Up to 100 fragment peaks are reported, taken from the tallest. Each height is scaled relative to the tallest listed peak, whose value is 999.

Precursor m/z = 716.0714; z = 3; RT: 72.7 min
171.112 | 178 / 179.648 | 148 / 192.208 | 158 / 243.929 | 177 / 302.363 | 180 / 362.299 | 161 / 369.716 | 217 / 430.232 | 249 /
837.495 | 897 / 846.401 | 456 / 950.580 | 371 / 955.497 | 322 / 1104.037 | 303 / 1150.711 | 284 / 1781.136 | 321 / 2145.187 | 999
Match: TRAQPIAVIQIDNPAKPGEK
Assignment confidence: strong
Calculated mass: 2145.1906 Da
Mass error: +0.8 ppm
Explained intensity: 38%
Precursor neutral mass: 2145.192 Da
Stretches of unproven order: T1-A7, Q10-I11, D12-K16, P17-K20
What each peak is:
| m/z | ion |
|---|---|
| 369.716 | b7(2+) |
| 430.232 | y4 |
| 837.495 | b8 |
| 950.580 | b9 |
| 955.497 | y9 |

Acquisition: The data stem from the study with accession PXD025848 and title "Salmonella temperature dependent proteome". Species of origin: Salmonella enterica subsp. enterica serovar Typhimurium str. 14028S. Experimental condition: strain: 14028s (NCTC 12023); genotype: wild type; material: whole cell lysate; treatment: growth temperature 20 °C; medium: LB medium. Proteolysis: trypsin. Instrument of acquisition: Q Exactive.